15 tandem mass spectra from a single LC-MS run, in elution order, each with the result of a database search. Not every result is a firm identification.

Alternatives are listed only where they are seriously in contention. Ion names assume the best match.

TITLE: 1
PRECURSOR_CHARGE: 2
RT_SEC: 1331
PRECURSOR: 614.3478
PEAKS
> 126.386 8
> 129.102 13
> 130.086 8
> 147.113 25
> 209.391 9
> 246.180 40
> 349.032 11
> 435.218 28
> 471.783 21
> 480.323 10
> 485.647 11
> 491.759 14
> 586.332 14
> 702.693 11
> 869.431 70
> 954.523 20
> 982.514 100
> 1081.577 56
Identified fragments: 147.113 -> y1 +K, 246.180 -> y2 +V, 471.783 -> y8++, 869.431 -> b8, 435.218 -> b8++, 982.514 -> b9 +I, 491.759 -> b9++, 1081.577 -> b10 +V, 129.102 -> y1-H2O, 130.086 -> y1-NH3, 954.523 -> a9
Candidate: LGDRPAC(+57.02)VIVK, 90%

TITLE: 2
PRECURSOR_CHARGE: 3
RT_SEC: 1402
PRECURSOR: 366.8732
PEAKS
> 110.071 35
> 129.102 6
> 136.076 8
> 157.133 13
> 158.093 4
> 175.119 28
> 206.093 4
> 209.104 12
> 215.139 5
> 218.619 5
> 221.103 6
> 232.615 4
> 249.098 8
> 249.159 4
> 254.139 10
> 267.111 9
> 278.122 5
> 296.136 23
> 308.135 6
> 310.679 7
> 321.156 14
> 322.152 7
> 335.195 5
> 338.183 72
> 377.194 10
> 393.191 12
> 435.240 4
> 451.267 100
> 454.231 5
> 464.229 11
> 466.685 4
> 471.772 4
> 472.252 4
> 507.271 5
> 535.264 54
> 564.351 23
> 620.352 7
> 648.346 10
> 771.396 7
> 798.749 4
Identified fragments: 175.119 -> y1 +R, 338.183 -> y2 +Y, 451.267 -> y3 +L, 564.351 -> y4 +L, 296.136 -> b3 +SAH, 464.229 -> b5 +AP, 232.615 -> b5++, 535.264 -> b6 +A, 648.346 -> b7 +L, 158.093 -> y1-NH3, 321.156 -> y2-NH3, 278.122 -> b3-H2O, 507.271 -> a6, 620.352 -> a7, 209.104 -> int. AH, 377.194 -> int. AHAP, 110.071 -> immonium H, 136.076 -> immonium Y
Candidate: SAHAPALLYR, 99%

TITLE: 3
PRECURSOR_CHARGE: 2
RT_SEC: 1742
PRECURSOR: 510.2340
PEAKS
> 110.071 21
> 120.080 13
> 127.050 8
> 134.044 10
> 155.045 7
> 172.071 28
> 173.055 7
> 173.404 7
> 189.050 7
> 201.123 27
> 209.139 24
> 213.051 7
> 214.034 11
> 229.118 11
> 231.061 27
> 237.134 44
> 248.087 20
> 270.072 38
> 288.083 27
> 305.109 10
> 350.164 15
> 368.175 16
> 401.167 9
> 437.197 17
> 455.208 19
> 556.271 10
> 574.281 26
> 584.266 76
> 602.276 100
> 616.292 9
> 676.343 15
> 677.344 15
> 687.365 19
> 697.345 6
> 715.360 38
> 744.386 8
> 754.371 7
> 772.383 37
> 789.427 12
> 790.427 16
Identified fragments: 134.044 -> y1 +D, 248.087 -> y2 +N, 305.109 -> y3 +G, 237.134 -> b2 +HV, 368.175 -> b3 +M, 455.208 -> b4 +S, 602.276 -> b5 +F, 715.360 -> b6 +I, 772.383 -> b7 +G, 231.061 -> y2-NH3, 288.083 -> y3-NH3, 401.167 -> y4-NH3, 350.164 -> b3-H2O, 437.197 -> b4-H2O, 584.266 -> b5-H2O, 697.345 -> b6-H2O, 754.371 -> b7-H2O, 209.139 -> a2, 574.281 -> a5, 687.365 -> a6, 744.386 -> a7, 172.071 -> int. GN, 110.071 -> immonium H, 120.080 -> immonium F
Candidate: HVMSFIGND, 99%

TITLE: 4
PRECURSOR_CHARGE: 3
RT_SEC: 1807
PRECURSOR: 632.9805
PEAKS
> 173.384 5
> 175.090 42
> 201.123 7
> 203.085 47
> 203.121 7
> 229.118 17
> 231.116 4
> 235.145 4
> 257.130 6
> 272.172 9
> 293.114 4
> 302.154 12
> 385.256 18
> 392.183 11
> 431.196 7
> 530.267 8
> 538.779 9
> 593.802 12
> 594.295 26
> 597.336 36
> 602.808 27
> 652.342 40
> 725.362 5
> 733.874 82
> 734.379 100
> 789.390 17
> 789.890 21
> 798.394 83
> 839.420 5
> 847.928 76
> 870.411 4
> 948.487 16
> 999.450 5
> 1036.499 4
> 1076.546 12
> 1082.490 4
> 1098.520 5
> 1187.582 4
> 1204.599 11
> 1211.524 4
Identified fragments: 272.172 -> y2 +PR, 385.256 -> y3 +L, 597.336 -> y5 +PD, 948.487 -> y8 +VDH, 1076.546 -> y9 +Q, 538.779 -> y9++, 1204.599 -> y10 +Q, 602.808 -> y10++, 652.342 -> y11++ +V, 733.874 -> y12++ +Y, 798.394 -> y13++ +E, 847.928 -> y14++ +V, 203.085 -> b2 +AM, 302.154 -> b3 +V, 431.196 -> b4 +E, 530.267 -> y9-NH3++, 1187.582 -> y10-NH3, 593.802 -> y10-H2O++, 594.295 -> y10-NH3++, 725.362 -> y12-NH3++, 789.390 -> y13-H2O++, 839.420 -> y14-NH3++, 175.090 -> a2, 201.123 -> int. VE-CO, 203.121 -> int. MV-CO, 229.118 -> int. VE, 231.116 -> int. MV, 293.114 -> int. EY, 392.183 -> int. VEY, 734.379 -> y12++ M+1, 789.890 -> y13-H2O++ M+1
Candidate: AMVEYVQQVDHPDLPR, 99%

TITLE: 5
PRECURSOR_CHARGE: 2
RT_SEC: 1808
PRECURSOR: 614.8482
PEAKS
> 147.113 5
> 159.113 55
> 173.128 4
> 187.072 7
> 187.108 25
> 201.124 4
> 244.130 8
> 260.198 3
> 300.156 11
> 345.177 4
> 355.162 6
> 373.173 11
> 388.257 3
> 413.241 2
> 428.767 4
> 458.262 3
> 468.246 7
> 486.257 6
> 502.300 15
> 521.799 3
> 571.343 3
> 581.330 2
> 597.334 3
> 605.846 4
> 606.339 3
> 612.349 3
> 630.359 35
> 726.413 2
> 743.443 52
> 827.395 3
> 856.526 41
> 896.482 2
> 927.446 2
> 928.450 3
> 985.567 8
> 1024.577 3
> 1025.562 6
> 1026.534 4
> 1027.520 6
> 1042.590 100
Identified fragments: 147.113 -> y1 +K, 260.198 -> y2 +L, 388.257 -> y3 +Q, 502.300 -> y4 +N, 630.359 -> y5 +Q, 743.443 -> y6 +I, 856.526 -> y7 +L, 428.767 -> y7++, 985.567 -> y8 +E, 1042.590 -> y9 +G, 521.799 -> y9++, 187.108 -> b2 +SV, 244.130 -> b3 +G, 373.173 -> b4 +E, 486.257 -> b5 +L, 726.413 -> y6-NH3, 1024.577 -> y9-H2O, 1025.562 -> y9-NH3, 355.162 -> b4-H2O, 468.246 -> b5-H2O, 581.330 -> b6-H2O, 159.113 -> a2, 345.177 -> a4, 458.262 -> a5, 605.846 -> prec-H2O++, 606.339 -> prec-NH3++, 187.072 -> int. GE, 300.156 -> int. GEL, 413.241 -> int. GELI
Candidate: SVGELIQNQLK, 99%

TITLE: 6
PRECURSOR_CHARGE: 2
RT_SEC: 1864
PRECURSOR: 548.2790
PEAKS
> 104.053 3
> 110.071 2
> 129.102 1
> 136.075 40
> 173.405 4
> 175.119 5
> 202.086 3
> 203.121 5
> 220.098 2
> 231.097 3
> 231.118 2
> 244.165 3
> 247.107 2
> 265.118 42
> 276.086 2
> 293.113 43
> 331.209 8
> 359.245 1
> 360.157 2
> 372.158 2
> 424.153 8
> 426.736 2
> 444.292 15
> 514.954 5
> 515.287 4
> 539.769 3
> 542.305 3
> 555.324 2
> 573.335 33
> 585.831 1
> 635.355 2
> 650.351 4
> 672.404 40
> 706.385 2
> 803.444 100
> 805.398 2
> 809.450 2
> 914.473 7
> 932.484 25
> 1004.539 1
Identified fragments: 175.119 -> y1 +R, 359.245 -> y3 +IA, 635.355 -> y5 +FE, 706.385 -> y6 +A, 372.158 -> b3-H2O, 539.769 -> prec-NH3++, 104.053 -> immonium M
Candidate: ELM(+15.99)AFEIAR, 90%

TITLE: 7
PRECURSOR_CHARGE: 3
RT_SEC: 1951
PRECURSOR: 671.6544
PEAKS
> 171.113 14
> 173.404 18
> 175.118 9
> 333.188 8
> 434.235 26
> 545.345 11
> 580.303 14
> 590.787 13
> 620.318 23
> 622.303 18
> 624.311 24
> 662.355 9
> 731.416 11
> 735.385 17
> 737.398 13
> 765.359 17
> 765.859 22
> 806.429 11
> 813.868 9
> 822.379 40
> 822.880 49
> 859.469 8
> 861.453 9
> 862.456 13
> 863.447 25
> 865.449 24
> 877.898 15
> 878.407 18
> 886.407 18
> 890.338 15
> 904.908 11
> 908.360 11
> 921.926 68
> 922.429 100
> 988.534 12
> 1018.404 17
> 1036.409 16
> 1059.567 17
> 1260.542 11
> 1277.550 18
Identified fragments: 175.118 -> y1 +R, 590.787 -> y9++, 765.359 -> y11++ +WY, 822.379 -> y12++ +N, 886.407 -> y13++ +Q, 921.926 -> y14++ +A, 171.113 -> b2 +AV, 813.868 -> y12-NH3++, 877.898 -> y13-NH3++, 765.859 -> y11++ M+1, 822.880 -> y12++ M+1, 878.407 -> y13-NH3++ M+1, 922.429 -> y14++ M+1
Candidate: AVAQNWYSLDFEERER, 90%

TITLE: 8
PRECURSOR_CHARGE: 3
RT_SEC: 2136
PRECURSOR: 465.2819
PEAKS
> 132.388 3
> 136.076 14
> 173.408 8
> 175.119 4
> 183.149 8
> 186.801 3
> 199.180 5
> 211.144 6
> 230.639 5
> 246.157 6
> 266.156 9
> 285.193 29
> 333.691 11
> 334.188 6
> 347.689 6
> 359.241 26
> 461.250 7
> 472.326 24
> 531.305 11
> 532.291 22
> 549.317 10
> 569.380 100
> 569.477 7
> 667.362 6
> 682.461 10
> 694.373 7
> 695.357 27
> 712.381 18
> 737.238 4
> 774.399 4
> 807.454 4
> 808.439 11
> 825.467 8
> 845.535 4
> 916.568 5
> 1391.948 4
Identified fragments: 175.119 -> y1 +R, 246.157 -> y2 +A, 359.241 -> y3 +I, 472.326 -> y4 +L, 569.380 -> y5 +P, 285.193 -> y5++, 682.461 -> y6 +L, 845.535 -> y7 +Y, 916.568 -> y8 +A, 549.317 -> b5, 712.381 -> b6 +Y, 825.467 -> b7 +L, 461.250 -> b4-NH3, 230.639 -> b4-H2O++, 531.305 -> b5-H2O, 532.291 -> b5-NH3, 266.156 -> b5-H2O++, 694.373 -> b6-H2O, 695.357 -> b6-NH3, 347.689 -> b6-H2O++, 807.454 -> b7-H2O, 808.439 -> b7-NH3, 183.149 -> int. LP-CO, 211.144 -> int. LP, 136.076 -> immonium Y
Candidate: QVIHAYLPLIAR, 99%

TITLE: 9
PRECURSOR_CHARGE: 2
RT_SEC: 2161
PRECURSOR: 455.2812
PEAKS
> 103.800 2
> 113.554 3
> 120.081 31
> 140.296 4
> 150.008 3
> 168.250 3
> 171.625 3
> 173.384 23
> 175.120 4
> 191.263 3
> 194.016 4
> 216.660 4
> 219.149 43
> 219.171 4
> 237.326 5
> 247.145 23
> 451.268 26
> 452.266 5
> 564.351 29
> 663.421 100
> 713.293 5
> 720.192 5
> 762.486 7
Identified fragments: 663.421 -> y6, 762.486 -> y7 +V, 247.145 -> b2 +FV, 219.149 -> a2, 120.081 -> immonium F
Candidate: FVAKLGFK, 75%

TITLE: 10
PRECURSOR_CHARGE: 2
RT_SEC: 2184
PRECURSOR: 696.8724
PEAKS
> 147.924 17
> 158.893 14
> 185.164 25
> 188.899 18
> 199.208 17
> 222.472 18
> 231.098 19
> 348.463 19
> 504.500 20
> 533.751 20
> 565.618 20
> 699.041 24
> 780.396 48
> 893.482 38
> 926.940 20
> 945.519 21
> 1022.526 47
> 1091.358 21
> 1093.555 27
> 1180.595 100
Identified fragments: 780.396 -> y6, 893.482 -> y7 +I, 1022.526 -> y8 +E, 1093.555 -> y9 +A, 1180.595 -> y10 +S, 185.164 -> a2
Candidate: VLSAEIEALYER, 90%

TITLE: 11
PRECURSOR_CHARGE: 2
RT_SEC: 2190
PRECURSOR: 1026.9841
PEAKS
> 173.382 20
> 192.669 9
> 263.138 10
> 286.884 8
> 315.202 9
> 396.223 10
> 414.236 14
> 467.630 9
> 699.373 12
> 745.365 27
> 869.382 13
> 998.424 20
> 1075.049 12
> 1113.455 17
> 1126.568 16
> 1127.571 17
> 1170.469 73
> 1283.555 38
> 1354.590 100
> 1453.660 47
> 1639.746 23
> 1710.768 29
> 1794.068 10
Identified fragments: 869.382 -> y8, 998.424 -> y9 +E, 1113.455 -> y10 +D, 1170.469 -> y11 +G, 1283.555 -> y12 +I, 1354.590 -> y13 +A, 1453.660 -> y14 +V, 1639.746 -> y15 +W, 1710.768 -> y16 +A, 414.236 -> b5, 699.373 -> b7 +WV, 396.223 -> b5-H2O
Candidate: TAGIAWVAIGDENYGEGSSR, 90%

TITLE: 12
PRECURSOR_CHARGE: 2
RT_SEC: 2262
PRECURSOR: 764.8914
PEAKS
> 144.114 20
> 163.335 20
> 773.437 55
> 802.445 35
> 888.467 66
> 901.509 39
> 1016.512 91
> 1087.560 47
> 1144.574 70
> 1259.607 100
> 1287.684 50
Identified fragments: 773.437 -> y6, 888.467 -> y7 +D, 1016.512 -> y8 +Q, 1087.560 -> y9 +A, 1144.574 -> y10 +G, 1259.607 -> y11 +D
Candidate: LGVDGAQDWDLALR, 90%

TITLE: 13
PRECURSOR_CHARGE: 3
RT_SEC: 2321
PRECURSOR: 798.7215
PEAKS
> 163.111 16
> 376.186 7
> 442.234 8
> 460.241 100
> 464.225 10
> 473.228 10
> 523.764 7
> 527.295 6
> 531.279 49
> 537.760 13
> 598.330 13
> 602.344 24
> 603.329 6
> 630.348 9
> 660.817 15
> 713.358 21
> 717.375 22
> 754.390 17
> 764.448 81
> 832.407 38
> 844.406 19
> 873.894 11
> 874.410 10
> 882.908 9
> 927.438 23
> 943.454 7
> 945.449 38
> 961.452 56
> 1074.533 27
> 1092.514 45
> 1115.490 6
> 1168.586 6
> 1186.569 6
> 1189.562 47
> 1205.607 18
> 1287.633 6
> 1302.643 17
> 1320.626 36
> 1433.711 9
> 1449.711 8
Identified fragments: 460.241 -> y4, 531.279 -> y5 +A, 630.348 -> y6 +V, 717.375 -> y7 +S, 832.407 -> y8 +D, 961.452 -> y9 +E, 1074.533 -> y10 +L, 1189.562 -> y11 +D, 1302.643 -> y12 +L, 1449.711 -> y13 +F, 527.295 -> b5, 598.330 -> b6 +A, 713.358 -> b7 +D, 844.406 -> b8 +M, 945.449 -> b9 +T, 473.228 -> b9++, 1092.514 -> b10 +F, 1205.607 -> b11 +L, 1320.626 -> b12 +D, 660.817 -> b12++, 1433.711 -> b13 +L, 882.908 -> b16++ +EDS, 442.234 -> y4-H2O, 927.438 -> b9-H2O, 464.225 -> b9-H2O++, 376.186 -> int. FLD
Candidate: ARDIAADMTFLDLEDSVAPSEK, 99%

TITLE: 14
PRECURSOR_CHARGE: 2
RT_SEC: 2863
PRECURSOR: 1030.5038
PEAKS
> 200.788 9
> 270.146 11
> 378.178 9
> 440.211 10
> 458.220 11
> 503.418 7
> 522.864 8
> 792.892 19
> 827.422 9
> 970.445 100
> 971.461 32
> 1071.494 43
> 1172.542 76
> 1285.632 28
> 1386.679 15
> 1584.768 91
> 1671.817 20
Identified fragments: 378.178 -> y3 +C(+57.02)AK, 970.445 -> y8, 1071.494 -> y9 +T, 1172.542 -> y10 +T, 1285.632 -> y11 +L, 1386.679 -> y12 +T, 1584.768 -> y14 +PT, 792.892 -> y14++, 1671.817 -> y15 +S, 270.146 -> b3-H2O, 458.220 -> b5-H2O
Candidate: SSLTSPTTLTTPNYFAC(+57.02)AK, 90%

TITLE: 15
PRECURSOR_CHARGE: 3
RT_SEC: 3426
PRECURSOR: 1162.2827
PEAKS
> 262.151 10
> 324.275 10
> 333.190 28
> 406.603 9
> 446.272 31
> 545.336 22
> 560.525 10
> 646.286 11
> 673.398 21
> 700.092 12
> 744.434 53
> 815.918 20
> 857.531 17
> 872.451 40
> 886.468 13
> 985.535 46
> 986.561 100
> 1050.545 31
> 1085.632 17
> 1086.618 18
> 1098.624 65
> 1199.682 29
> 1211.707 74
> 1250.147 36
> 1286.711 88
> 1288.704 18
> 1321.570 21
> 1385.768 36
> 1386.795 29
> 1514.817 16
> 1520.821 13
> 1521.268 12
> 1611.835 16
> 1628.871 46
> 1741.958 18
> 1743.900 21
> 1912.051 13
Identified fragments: 262.151 -> y2 +SR, 333.190 -> y3 +A, 446.272 -> y4 +L, 545.336 -> y5 +V, 673.398 -> y6 +Q, 744.434 -> y7 +A, 857.531 -> y8 +I, 986.561 -> y9 +E, 1085.632 -> y10 +V, 1199.682 -> y11 +N, 1286.711 -> y12 +S, 1385.768 -> y13 +V, 1514.817 -> y14 +E, 1628.871 -> y15 +N, 1741.958 -> y16 +I, 1912.051 -> y18 +GL, 872.451 -> b8, 985.535 -> b9 +L, 1098.624 -> b10 +L, 1211.707 -> b11 +L, 1743.900 -> b16, 1611.835 -> y15-NH3
Candidate: VPLQYGDVLLLC(+57.02)SDGLINEVSNVEIAQVLASR, 98%

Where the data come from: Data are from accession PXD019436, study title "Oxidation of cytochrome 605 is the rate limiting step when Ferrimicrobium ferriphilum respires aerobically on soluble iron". Sample from Ferrimicrobium acidiphilum DSM 19497. The sample: strain: DSM 19497; material: cells. Protease for the digest: trypsin. Fragmentation by HCD; spectra measured on Orbitrap Fusion.